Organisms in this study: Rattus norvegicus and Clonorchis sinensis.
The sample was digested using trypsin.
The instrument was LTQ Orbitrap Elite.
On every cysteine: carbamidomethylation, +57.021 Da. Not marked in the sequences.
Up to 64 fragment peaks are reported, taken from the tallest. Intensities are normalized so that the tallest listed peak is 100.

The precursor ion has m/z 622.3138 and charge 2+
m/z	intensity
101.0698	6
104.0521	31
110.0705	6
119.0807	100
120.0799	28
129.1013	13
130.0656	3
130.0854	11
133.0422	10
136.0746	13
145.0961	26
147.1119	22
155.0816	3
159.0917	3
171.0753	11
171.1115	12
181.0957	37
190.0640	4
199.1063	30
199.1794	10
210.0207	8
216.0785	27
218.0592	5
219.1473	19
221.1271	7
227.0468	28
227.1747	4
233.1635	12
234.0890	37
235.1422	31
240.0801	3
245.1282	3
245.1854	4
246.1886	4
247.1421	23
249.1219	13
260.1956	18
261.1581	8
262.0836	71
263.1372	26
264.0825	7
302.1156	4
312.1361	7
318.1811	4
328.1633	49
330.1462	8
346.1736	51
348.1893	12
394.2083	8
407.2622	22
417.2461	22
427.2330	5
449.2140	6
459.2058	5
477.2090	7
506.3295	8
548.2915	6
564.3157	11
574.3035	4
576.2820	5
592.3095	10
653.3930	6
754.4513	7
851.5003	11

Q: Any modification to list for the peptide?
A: No, nothing to report.

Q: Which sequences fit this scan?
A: TCMPTFVFLK 99%

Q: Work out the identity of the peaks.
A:
  104.05 imm(M)
  120.08 imm(F)
  129.10 y1-H2O
  130.09 y1-NH3
  133.04 imm(C(cam))
  147.11 y1
  234.09 a2
  260.20 y2
  262.08 b2
  312.14 MPT-H2O internal
  328.16 PTF-H2O internal
  330.15 MPT internal
  346.17 PTF internal
  348.19 TFV internal
  394.21 FVF internal
  407.26 y3
  417.25 y7-H2O 2+
  506.33 y4
  592.31 PTFVF internal
  653.39 y5
  754.45 y6
  851.50 y7

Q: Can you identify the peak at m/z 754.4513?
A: m/z 754.4513 is identified as y6, representing the last 6 residues (TFVFLK), charge 1+.

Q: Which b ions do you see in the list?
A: b2.

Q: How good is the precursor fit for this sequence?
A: Theory gives m/z 622.3143; the error is then -0.8 ppm.

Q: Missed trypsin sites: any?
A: The peptide contains none.